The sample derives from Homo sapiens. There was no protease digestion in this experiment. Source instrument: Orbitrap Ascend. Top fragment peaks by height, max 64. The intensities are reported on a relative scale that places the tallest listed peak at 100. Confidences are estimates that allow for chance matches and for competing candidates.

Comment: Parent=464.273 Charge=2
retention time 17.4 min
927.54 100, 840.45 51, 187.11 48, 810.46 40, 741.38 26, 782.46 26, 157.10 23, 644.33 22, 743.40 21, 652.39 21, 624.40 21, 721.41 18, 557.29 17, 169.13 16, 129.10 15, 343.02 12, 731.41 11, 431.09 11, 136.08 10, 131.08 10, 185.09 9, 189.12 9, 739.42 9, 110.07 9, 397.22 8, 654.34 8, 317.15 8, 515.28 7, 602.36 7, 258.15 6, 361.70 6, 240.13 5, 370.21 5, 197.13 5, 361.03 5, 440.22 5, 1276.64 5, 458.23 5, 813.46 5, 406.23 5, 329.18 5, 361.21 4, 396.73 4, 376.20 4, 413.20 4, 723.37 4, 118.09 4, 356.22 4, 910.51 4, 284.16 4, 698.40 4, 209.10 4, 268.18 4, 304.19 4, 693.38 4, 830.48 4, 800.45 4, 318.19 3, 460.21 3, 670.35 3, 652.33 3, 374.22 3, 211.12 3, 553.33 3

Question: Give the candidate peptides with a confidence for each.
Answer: KRPNGVSAV
Probability correct: 0.99

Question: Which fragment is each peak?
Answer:
- y1, 118.09
- y2, 189.12
- y3-H2O, 258.15
- b2-NH3, 268.18
- b6-NH3²⁺, 318.19
- b7-H2O²⁺, 361.21
- b7-NH3²⁺, 361.70
- b7²⁺, 370.21
- b8-H2O²⁺, 396.73
- b8-NH3²⁺, 397.22
- b5, 553.33
- a6, 624.40
- b6, 652.39
- b7-H2O, 721.41
- b7, 739.42
- a8, 782.46
- b8, 810.46
- parent, 927.54
Likely also present: SPVEKEAPA (2+), giving b2 185.09, y2 187.11, b3 284.16, b4 413.20, y5 515.28, y6 644.33, b6 670.35, b7 741.38, y7 743.40, y8 840.45